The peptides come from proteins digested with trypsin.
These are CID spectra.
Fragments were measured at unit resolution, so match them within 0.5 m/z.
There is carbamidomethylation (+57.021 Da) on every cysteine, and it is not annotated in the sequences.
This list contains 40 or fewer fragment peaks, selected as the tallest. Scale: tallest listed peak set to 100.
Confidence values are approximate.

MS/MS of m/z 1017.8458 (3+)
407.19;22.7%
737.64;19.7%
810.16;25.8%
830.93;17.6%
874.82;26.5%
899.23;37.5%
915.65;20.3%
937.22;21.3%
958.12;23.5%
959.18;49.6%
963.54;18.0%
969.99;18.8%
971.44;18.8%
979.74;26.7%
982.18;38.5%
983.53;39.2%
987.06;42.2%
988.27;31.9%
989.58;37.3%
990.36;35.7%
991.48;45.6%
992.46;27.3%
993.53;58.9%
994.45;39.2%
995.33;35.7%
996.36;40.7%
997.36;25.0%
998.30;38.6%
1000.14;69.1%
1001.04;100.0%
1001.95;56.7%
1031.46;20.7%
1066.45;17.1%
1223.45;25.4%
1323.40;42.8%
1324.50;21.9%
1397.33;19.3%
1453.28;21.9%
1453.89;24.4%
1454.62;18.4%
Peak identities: 407.19 = y3, 993.53 = y9, 737.64 = b13++, 915.65 = b17++, 1323.40 = b26++, 994.45 = y9 13C
Ranked matches:
1. FVIDPQTEGM[Oxidation]ILIGEIGGTAEEDAAAFIK: 60%
Precursor neutral mass: 3050.516 Da